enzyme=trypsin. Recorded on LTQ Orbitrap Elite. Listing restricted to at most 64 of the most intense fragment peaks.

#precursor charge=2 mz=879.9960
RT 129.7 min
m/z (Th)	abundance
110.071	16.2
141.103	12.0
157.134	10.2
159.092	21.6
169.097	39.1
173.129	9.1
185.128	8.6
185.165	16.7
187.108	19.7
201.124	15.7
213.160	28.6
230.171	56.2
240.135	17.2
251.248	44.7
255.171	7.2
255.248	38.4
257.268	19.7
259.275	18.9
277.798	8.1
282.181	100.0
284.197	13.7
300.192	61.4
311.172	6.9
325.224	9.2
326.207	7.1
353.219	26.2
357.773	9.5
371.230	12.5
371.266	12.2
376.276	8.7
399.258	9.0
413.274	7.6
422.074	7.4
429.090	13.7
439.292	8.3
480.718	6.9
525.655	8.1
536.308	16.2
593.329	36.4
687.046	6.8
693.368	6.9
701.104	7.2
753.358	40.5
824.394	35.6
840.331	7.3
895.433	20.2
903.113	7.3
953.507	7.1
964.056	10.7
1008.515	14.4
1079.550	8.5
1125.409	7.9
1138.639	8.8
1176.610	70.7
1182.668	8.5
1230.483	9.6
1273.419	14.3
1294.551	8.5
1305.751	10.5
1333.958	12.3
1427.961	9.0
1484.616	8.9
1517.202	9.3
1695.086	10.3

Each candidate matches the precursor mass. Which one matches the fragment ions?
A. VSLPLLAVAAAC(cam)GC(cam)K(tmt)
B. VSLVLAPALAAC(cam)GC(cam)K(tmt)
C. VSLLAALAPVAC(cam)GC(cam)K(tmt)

Option B: VSLVLAPALAAC(cam)GC(cam)K(tmt). Matching b and y ions: 8 for A, 12 for B and 8 for C.

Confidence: 99%
Ions assigned: 282.181 -> b3-18 | 1176.610 -> y9 | 300.192 -> b3 | 230.171 -> intact tag | 753.358 -> y4 | 169.097 -> b2-18 | 593.329 -> y3 | 824.394 -> y5 | 213.160 -> int LV | 353.219 -> int LAPA | 895.433 -> y6 | 187.108 -> b2 | 240.135 -> int APA | 185.165 -> int LV-28 | 536.308 -> y2 | 201.124 -> int SL | 1008.515 -> y7 | 284.197 -> int VLA | 371.266 -> a4 | 157.134 -> int LA-28 | 173.129 -> int SL-28 | 399.258 -> b4 | 376.276 -> y1 | 185.128 -> int LA | 1079.550 -> y8 | 413.274 -> int SLVL